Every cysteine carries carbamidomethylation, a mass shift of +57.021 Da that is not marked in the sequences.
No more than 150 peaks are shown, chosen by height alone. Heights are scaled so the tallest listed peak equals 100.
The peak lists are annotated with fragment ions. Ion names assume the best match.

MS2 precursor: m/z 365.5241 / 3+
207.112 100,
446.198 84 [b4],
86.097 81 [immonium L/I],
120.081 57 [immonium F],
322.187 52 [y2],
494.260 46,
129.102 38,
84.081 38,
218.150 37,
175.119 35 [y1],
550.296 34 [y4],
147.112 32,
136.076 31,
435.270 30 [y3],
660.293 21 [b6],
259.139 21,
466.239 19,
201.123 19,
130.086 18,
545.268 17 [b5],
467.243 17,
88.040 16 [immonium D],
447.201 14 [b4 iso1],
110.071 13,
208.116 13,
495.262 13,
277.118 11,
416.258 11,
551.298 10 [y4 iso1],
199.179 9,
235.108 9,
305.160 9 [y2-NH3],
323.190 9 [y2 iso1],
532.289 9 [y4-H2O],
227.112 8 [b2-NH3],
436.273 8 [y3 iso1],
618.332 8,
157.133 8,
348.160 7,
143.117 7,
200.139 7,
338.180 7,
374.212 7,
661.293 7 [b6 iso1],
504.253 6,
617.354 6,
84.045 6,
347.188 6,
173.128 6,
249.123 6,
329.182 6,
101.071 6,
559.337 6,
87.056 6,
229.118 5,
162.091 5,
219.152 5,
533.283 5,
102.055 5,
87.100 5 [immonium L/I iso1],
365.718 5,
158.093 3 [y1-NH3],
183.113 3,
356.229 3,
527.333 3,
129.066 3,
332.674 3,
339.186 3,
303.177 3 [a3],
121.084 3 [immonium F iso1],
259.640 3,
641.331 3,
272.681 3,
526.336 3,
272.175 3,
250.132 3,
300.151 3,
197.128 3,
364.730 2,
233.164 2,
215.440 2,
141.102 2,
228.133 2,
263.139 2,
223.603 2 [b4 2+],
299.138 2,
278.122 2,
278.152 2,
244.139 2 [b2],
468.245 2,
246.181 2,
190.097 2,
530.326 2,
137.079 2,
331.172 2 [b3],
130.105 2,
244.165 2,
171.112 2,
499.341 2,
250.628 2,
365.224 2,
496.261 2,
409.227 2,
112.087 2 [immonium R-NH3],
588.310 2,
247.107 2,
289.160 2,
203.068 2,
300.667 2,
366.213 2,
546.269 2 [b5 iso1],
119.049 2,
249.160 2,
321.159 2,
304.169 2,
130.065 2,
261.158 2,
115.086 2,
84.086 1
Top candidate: SRSDVDLFR
Confidence: 99%
Modified residues: none | Molecular formula: C46H75N15O16 | Calculated monoisotopic mass: 1093.5516 Da | Intensity explained: 41% | Backbone bonds with an ion: 7 of 8 | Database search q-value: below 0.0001 | Protein: GMP reductase (100119268, A0A7M7LJ88) | Residues: 26-34

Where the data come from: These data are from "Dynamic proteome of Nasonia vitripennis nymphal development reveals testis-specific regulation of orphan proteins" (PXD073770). The biological source of the sample is Nasonia vitripennis. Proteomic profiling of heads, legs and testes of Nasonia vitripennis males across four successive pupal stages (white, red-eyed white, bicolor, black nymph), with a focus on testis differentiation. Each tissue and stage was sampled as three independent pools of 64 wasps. Proteins were proteolysed with trypsin. Instrument | Q Exactive HF.